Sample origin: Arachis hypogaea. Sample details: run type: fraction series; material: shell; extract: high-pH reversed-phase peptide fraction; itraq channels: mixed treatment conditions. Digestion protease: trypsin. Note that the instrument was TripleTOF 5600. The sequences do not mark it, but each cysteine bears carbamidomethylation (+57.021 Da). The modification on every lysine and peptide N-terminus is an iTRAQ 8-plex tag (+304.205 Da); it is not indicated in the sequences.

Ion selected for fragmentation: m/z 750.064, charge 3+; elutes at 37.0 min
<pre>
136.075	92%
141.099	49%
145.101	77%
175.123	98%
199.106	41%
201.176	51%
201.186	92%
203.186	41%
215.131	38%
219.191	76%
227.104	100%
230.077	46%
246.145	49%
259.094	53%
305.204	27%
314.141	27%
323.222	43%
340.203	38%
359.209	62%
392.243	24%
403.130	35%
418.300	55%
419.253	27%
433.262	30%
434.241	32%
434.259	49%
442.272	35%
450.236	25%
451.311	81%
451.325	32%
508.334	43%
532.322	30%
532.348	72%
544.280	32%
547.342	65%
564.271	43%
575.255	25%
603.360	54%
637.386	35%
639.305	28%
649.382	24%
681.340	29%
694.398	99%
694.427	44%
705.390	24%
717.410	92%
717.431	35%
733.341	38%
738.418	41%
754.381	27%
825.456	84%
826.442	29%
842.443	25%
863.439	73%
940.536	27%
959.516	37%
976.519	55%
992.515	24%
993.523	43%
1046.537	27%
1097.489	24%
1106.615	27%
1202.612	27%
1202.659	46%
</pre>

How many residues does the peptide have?
The peptide has 17 residues.

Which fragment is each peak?
717.410 -> b(4) | 863.439 -> y(7) | 532.348 -> b(2) | 976.519 -> y(8) | 418.300 -> b(1) | 564.271 -> y(5) | 544.280 -> y(9)-H2O²⁺ | 1202.612 -> y(10) | 450.236 -> y(4)

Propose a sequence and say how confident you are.
LNANLESPEIIWNSSTR
Match confidence: almost certain, 99%

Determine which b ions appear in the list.
b1, b2 and b4.

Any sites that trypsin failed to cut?
Missed cleavages: none.

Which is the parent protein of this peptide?
J domain-containing protein (Ahy_B03g065578, A0A445A1Y9), residues 1895 to 1911 (not unique: other genes encoding it, 1).

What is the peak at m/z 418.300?
The ion observed at m/z 418.300 is b(1). It represents the first residue (L), charge 1+.